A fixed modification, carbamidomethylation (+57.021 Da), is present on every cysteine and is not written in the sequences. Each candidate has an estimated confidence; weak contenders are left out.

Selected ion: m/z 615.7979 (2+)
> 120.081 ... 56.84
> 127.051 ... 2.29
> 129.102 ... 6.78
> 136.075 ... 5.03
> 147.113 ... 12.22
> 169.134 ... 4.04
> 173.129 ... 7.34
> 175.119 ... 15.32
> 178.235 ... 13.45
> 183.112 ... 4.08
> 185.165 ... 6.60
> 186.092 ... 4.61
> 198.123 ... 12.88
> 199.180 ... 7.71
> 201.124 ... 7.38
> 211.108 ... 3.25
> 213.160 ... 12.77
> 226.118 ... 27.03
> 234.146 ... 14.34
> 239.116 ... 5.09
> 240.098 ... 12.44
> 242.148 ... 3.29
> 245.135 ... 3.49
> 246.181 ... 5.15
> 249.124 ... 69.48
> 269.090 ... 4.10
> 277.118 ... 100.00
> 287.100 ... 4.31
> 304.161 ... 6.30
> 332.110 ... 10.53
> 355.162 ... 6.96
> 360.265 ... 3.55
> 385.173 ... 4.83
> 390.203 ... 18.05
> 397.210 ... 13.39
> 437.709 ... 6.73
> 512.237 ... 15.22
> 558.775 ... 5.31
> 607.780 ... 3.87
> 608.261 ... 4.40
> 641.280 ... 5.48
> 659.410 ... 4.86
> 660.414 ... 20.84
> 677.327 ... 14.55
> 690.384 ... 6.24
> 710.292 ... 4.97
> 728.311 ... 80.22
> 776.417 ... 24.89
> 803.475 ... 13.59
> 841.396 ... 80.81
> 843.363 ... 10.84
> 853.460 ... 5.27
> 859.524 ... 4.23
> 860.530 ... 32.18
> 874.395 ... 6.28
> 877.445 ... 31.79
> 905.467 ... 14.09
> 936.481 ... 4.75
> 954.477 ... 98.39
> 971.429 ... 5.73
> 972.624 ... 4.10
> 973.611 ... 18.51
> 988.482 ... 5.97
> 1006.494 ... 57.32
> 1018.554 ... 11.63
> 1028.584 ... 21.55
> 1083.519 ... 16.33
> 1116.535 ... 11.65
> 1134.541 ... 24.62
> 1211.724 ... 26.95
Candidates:
1) FEILSEDYSK, 0.99
Mods: none | Theoretical neutral mass: 1229.5816 Da | Precursor error: -0.3 ppm | Matched intensity: 52% | Bonds covered: 9 of 9
Ion assignments:
277.118,b2
954.477,y8
841.396,y7
728.311,y6
249.124,a2
120.081,immonium F
390.203,b3
1083.519,y9
512.237,y4
234.146,y2
397.210,y3
147.113,y1
332.110,internal-SED
201.124,internal-LS
173.129,internal-LS-CO
129.102,y1-H2O
641.280,y5
136.075,immonium Y
183.112,internal-LS-H2O

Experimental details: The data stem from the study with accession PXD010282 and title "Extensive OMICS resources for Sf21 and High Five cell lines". Organisms in this study: Spodoptera frugiperda and Trichoplusia ni. Protein cleavage by trypsin. Charge deconvolution was applied to those fragments whose charge was readable.